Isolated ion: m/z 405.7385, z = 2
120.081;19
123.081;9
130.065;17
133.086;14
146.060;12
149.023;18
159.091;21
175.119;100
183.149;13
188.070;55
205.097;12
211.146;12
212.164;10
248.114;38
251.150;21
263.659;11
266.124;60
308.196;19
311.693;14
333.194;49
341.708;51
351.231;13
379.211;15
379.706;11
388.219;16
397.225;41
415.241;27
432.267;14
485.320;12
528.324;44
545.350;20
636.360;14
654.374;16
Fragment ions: y1 +R 175.119, y3 +TR 432.267, y4 +L 545.350, y5++ +H 341.708, b3 +GAH 266.124, b4 +L 379.211, b6 +TR 636.360, y3-NH3 415.241, y4-NH3 528.324, y5-NH3++ 333.194, b3-H2O 248.114, parent-NH3++ 397.225, internal HL 251.150
Possible peptides:
1. GAHLTRR (confidence 0.95)
Mods: none | Elemental formula: C33H59N15O9 | Matched intensity: 60% | Backbone bonds with an ion: 4 of 6 | From protein: NADH dehydrogenase [ubiquinone] 1 beta subcomplex subunit 7 (Ndufb7, Q9CR61) | Species: Mus musculus | Precursor neutral mass: 809.462 Da | Order not fixed by the main ion series: G1-A2, T5-R6

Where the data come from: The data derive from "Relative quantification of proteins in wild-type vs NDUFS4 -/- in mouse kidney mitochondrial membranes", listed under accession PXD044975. The sample derives from Mus musculus. Experimental condition: material: kidney mitochondrial membranes; genotype: wild type; health: healthy; time: age 4-5 weeks. Proteolysis: trypsin. Fragment spectra were generated by HCD and measured on Q Exactive HF.